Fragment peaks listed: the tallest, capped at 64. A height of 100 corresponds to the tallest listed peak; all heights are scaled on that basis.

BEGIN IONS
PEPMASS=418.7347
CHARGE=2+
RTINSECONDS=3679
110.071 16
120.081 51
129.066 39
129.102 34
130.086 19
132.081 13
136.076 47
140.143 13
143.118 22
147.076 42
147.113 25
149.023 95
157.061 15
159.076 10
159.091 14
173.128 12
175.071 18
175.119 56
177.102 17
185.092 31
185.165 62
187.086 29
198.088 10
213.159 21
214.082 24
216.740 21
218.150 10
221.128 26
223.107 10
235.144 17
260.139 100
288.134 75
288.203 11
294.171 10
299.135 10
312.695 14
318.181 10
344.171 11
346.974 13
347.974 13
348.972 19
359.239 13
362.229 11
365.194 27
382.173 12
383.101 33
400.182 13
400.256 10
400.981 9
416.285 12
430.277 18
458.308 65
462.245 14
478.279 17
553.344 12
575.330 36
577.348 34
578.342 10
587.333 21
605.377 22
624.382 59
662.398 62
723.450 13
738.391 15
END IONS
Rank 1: SSGFGLLR (99%)
Calculated mass: 835.4552 Da | Precursor error: -0.4 ppm | Bond coverage: 5 of 7 | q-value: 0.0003 | Neutral mass: 835.455 Da
Peaks accounted for:
458.308	y4
662.398	y6
175.119	y1
120.081	imm(F)
147.076	a2
214.082	b3-H2O
605.377	y5
175.071	b2
157.061	b2-H2O
288.203	y2
318.181	int FGL

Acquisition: Taxonomy: Phaffia rhodozyma. Digested with trypsin. These are HCD spectra acquired on Q Exactive HF-X.